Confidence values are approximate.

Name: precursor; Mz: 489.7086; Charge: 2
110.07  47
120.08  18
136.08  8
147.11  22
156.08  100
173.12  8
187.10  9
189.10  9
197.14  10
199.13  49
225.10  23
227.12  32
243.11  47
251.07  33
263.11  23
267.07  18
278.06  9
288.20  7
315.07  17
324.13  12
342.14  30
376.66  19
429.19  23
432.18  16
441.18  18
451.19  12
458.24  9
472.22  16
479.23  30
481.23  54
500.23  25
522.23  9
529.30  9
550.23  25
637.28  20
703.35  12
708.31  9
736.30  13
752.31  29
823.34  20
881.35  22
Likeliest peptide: PEDHAWSH
Assignment confidence: 0.99
Modifications: none
Formula: C43H55N13O14
Precursor mass error: +3.6 ppm
Bonds covered: 7 of 7
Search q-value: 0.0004
Residues whose order the peaks leave open: none
Annotation:
156.08  y1+
429.19  y3+
500.23  y4+
637.28  y5+
752.31  y6+
376.66  y6++
881.35  y7+
441.18  y7++
550.23  b5+
736.30  b6+
823.34  b7+
432.18  y7-H2O++
522.23  a5+
708.31  a6+
324.13  internal DHA
110.07  imm. H

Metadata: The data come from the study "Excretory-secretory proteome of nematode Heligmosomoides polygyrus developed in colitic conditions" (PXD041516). Sample source (organism): Heligmosomoides polygyrus bakeri. Conditions of this sample: material: excretory-secretory products; time: L4 stage (6 days post infection). Protease used: trypsin. Measured on LTQ Orbitrap Elite.